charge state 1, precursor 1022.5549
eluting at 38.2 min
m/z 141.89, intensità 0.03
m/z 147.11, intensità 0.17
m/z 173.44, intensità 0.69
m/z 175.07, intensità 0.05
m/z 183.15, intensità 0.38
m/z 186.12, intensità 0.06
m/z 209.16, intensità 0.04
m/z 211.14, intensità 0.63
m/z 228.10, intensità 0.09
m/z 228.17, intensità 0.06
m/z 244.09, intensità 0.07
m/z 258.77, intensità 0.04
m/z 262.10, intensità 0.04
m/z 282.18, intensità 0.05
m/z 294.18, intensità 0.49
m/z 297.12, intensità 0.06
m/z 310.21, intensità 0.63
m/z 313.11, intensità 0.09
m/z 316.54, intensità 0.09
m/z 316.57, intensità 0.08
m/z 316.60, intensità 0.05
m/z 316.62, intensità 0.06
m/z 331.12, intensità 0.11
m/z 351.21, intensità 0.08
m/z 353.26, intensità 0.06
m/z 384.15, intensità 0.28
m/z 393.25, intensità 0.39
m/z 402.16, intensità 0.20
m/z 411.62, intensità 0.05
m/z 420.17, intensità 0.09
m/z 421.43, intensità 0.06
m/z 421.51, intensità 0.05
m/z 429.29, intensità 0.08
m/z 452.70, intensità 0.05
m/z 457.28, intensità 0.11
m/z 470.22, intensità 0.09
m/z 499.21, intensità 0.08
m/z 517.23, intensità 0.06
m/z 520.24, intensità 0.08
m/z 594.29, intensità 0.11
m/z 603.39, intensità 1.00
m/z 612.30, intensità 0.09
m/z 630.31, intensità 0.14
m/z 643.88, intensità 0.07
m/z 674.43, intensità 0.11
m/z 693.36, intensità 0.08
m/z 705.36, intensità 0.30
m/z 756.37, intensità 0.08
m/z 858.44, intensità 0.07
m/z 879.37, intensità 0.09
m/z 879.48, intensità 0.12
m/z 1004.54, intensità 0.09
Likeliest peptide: SSSSAPIVFK
ID confidence: 0.99
Modified residues: none
Elemental formula: C46H75N11O15
Monoisotopic mass: 1021.5444 Da
Mass error: +3.1 ppm
Share of listed intensity explained: 47%
Cleavages seen: 8 of 9
Organism: Homo sapiens
Order not fixed by the main ion series: none
Interpreted peaks:
| m/z | ion |
|---|---|
| 147.11 | y1 |
| 175.07 | b2 |
| 262.10 | b3 |
| 282.18 | internal API |
| 294.18 | y2 |
| 310.21 | internal PIV |
| 393.25 | y3 |
| 402.16 | b5-H2O |
| 420.17 | b5 |
| 457.28 | internal PIVF |
| 499.21 | b6-H2O |
| 517.23 | b6 |
| 603.39 | y5 |
| 612.30 | b7-H2O |
| 630.31 | b7 |
| 674.43 | y6 |
| 858.44 | b9-H2O |
| 1004.54 | precursor-H2O |

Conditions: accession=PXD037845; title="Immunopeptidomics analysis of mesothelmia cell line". The sample analysed here came from Homo sapiens. These are peptides measured without any protease digest. Tandem mass spectra were obtained on Orbitrap Fusion.